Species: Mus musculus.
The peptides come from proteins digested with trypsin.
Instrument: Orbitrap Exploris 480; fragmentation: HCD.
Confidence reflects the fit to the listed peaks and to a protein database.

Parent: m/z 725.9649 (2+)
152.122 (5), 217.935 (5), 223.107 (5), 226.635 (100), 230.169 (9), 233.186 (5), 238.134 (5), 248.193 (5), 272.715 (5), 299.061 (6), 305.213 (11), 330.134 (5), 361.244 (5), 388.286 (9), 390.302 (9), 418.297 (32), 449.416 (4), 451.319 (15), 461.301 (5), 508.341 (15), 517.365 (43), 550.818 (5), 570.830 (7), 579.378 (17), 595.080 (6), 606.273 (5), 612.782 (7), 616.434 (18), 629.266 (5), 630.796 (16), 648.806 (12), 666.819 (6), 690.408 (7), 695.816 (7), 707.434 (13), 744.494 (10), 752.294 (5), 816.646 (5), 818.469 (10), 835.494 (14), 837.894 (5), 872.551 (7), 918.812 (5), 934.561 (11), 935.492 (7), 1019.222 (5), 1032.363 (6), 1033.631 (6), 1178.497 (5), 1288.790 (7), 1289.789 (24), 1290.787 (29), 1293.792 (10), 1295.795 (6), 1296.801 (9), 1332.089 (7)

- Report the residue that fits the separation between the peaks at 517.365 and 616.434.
  Observed 99.069, residue mass 99.068, matched to valine (V).

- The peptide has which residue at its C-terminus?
  K (lysine).

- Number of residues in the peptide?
  A total of 8 residues.

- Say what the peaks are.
    451.319 y1
  508.341 y2
  579.378 y3
  707.434 y4
  835.494 y5
  934.561 y6
  1033.631 y7
  418.297 b1
  517.365 b2
  616.434 b3
  744.494 b4
  872.551 b5
  690.408 y4-NH3
  818.469 y5-NH3
  390.302 a1
  305.213 whole tag

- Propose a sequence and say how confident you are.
  (tmtpro)-LVVQQAGK(tmtpro)
Confidence: 99%
Lower-ranked matches: none

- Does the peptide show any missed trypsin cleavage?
  It has none.

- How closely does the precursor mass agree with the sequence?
  Compared with the calculated m/z (725.9655), the error amounts to -0.8 ppm.

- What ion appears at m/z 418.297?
  The m/z 418.297 peak is b1, meaning the first residue (L), charge 1+.

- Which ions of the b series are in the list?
  b1, b2, b3, b4 and b5.